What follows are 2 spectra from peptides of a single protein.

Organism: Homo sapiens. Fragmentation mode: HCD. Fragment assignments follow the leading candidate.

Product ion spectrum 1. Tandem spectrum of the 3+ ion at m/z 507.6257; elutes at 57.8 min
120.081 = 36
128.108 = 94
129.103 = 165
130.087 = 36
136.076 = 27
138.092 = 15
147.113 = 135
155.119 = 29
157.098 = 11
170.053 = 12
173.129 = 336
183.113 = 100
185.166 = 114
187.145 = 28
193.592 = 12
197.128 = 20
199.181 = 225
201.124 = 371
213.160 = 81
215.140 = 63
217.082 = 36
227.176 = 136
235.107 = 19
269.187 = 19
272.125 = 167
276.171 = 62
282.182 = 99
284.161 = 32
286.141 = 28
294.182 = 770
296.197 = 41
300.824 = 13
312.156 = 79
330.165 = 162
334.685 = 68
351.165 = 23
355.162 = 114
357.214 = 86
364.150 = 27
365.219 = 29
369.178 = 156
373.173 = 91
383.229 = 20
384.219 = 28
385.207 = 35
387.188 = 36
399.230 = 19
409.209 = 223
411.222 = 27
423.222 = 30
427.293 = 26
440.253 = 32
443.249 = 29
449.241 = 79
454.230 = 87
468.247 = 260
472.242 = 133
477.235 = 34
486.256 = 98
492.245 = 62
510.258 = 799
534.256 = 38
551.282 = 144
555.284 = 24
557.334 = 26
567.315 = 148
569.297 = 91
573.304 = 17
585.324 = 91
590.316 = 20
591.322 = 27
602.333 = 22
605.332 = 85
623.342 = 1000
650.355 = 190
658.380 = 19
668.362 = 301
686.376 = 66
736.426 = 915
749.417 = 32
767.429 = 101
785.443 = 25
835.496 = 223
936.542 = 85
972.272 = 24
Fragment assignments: y1 at 147.113 | y2 at 294.182 | y3 at 409.209 | y4 at 510.258 | y5 at 623.342 | y6 at 736.426 | y7 at 835.496 | y8 at 936.542 | b2 at 201.124 | b4 at 357.214 | b5 at 472.242 | b6 at 585.324 | b7 at 686.376 | b8 at 785.443 | y1-18 at 129.103 | y1-17 at 130.087 | y2-18 at 276.171 | y4-18 at 492.245 | y5-18 at 605.332 | y11-18^2 at 602.333 | b2-18 at 183.113 | b3-18 at 282.182 | b5-18 at 454.230 | b6-18 at 567.315 | b7-18 at 668.362 | b8-18 at 767.429 | a2 at 173.129 | a6 at 557.334 | a7 at 658.380 | VG internal at 157.098 | VI-28 internal at 185.166 | LT-28 internal at 187.145 | LT-18 internal at 197.128 | II-28 internal at 199.181 | VI internal at 213.160 | LT internal at 215.140 | TD internal at 217.082 | II internal at 227.176 | VGD internal at 272.125 | GDL internal at 286.141 | DLT-18 internal at 312.156 | DLT internal at 330.165 | TDF internal at 364.150 | TVGD internal at 373.173 | VGDL internal at 385.207 | GDLT internal at 387.188 | LTVI internal at 427.293 | IITD internal at 443.249 | ITDF internal at 477.235 | imm F at 120.081
Ranking:
1. VTVGDLTVIITDFK - 0.99

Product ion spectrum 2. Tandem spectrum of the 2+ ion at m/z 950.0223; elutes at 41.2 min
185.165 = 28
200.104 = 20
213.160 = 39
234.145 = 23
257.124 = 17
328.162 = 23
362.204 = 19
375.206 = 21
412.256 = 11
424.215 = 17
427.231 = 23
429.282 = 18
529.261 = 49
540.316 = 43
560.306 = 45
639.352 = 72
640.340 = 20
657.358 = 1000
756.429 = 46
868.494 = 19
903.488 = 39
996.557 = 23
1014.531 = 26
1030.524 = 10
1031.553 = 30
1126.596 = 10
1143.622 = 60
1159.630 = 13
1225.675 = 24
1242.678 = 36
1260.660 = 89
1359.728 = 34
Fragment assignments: y2 at 234.145 | y3 at 362.204 | y5 at 560.306 | y6 at 657.358 | y7 at 756.429 | y8 at 903.488 | y9 at 1031.553 | y10 at 1159.630 | y11 at 1260.660 | y12 at 1359.728 | b2 at 213.160 | b4 at 412.256 | b5 at 540.316 | b8 at 868.494 | b9 at 996.557 | b10 at 1143.622 | b11 at 1242.678 | y6-18 at 639.352 | y6-17 at 640.340 | y9-17 at 1014.531 | b10-17 at 1126.596 | b11-17 at 1225.675 | a2 at 185.165 | AQ internal at 200.104 | QQ internal at 257.124 | AQQ internal at 328.162 | QFV internal at 375.206 | VAQQ internal at 427.231
Ranking:
1. LVAQQVTQQFVPPTQSK - 0.99

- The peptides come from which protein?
  YY1-associated factor 2 (YAF2, Q8IY57).

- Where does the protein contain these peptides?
  LVAQQVTQQFVPPTQSK (59-75), VTVGDLTVIITDFK (118-131).

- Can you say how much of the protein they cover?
  Out of 180 residues, 31; that is 17%.